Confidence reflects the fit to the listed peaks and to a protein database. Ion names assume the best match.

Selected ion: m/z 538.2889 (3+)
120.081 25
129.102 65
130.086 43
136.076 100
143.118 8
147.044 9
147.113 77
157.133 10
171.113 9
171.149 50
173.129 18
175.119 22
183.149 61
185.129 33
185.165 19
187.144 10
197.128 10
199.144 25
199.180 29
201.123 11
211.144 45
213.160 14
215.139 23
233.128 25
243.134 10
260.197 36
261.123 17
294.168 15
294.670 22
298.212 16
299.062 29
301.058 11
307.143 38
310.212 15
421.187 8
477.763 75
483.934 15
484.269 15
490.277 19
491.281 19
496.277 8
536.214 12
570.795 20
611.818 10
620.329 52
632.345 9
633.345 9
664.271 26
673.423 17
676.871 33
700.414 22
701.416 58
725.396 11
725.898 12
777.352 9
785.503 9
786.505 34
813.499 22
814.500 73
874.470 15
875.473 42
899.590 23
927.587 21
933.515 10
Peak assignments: 147.113 y1 +K; 620.329 y6; 676.871 y12^2+; 725.396 y13^2+ +P; 483.934 y13^3+; 261.123 b2 +YP; 129.102 y1-H2O; 130.086 y1-NH3; 611.818 y11-NH3^2+; 233.128 a2; 136.076 immonium Y; 484.269 y13^3+ 13C; 725.898 y13^2+ 13C
Proposed sequence: YPIYTIKNGIDTSK, probability 85%
Modified residues: none | Molecular formula: C74H117N17O23 | Theoretical neutral mass: 1611.8508 Da | Precursor error: -3.7 ppm | Share of listed intensity explained: 29% | Protein: Glycosyl transferase (VSAL_II0297, B6EQS3) | Location: 159-172 | Species: Aliivibrio salmonicida

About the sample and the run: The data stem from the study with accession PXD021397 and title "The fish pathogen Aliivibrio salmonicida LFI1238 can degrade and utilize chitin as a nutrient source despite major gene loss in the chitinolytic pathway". The sample material stems from Aliivibrio salmonicida LFI1238. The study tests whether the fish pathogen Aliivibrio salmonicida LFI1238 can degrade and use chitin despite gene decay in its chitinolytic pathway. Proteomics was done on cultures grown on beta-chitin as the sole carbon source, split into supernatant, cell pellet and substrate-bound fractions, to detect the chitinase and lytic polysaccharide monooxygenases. Experimental condition: strain: LFI1238; medium: minimal medium with 1% beta-chitin as sole carbon source; time: mid-exponential phase. The proteins were cleaved with trypsin. Mass spectrometer Q Exactive, fragmentation HCD.